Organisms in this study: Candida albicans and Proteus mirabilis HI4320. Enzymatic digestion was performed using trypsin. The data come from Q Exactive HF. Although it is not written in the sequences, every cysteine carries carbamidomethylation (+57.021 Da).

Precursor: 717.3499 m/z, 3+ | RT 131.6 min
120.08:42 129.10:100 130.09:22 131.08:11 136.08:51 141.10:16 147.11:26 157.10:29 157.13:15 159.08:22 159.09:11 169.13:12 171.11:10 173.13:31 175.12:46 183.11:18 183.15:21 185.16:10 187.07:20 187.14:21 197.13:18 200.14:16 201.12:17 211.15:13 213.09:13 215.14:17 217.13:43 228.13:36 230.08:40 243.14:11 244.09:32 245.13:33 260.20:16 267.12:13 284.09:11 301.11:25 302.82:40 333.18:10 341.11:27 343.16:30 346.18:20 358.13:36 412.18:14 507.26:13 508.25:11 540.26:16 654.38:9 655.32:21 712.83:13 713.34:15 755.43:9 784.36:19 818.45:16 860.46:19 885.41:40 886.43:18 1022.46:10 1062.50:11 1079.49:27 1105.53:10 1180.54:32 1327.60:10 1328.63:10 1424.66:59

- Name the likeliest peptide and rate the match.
  GVINDAGVPFTGHTEFFADR [near certain, 99%]

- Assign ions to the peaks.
  imm F	120.08
a2	129.10
b2	157.10
y1	175.12
internal-AGV	228.13
internal-DAG	244.09
internal-NDA	301.11
internal-IND	343.16
internal-PFT	346.18
internal-NDAG	358.13
y4	508.25
y9^2+	540.26
y5	655.32
y12^2+	712.83
y6	784.36
y7	885.41
b17-18^2+	886.43
y8	1022.46
y9	1079.49
y10	1180.54
y11	1327.60
y12	1424.66